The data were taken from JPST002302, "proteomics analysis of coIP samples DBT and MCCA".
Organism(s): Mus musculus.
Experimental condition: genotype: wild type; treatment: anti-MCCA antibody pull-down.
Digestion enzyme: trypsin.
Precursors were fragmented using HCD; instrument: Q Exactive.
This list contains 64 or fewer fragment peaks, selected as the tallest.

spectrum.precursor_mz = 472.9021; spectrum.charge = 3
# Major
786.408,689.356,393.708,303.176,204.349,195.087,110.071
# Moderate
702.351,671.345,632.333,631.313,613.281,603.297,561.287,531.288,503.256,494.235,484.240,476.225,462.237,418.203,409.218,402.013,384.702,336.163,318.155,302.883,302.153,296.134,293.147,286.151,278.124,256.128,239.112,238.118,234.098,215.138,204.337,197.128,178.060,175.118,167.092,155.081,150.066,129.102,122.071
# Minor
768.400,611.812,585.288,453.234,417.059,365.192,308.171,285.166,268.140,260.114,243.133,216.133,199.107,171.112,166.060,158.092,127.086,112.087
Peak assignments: y1 +R at 175.118; y2 +Q at 303.176; y3 +N(deam) at 418.203; y4 +L at 531.288; y5 +T at 632.333; y6 +G at 689.356; y7 +P at 786.408; y7²⁺ at 393.708; y8²⁺ +H at 462.237; y10²⁺ +PT at 561.287; y11²⁺ +T at 611.812; b2 +GH at 195.087; b3 +T at 296.134; b5 +PT at 494.235; y1-NH3 at 158.092; y2-H2O at 285.166; y2-NH3 at 286.151; y6-H2O at 671.345; y7-H2O at 768.400; y7-H2O²⁺ at 384.702; y8-H2O²⁺ at 453.234; y11-NH3²⁺ at 603.297; b3-H2O at 278.124; b5-H2O at 476.225; b6-H2O at 613.281; a2 at 167.092; a3 at 268.140; int(PG-CO) at 127.086; int(PG) at 155.081; int(TP-CO) at 171.112; int(TL-H2O) at 197.128; int(TP) at 199.107; int(TL) at 215.138; int(PGT-H2O) at 238.118; int(HT) at 239.112; int(PGT) at 256.128; int(HTP-H2O) at 318.155; int(HTP) at 336.163; int(PGTLN(deam)) at 484.240; H immonium at 110.071; R-NH3 immonium at 112.087
Interpretation: GHTPTHPGTLN(deam)QR
Reliability: very strong, 99%
Modifications: deamidation on N11
Elemental formula: C59H93N21O20
Calculated mass: 1415.6906 Da
Backbone bonds with an ion: 10 of 12
Organism: Mus musculus
Neutral mass: 1415.684 Da
Residues whose order the peaks leave open: G1-H2, P4-T5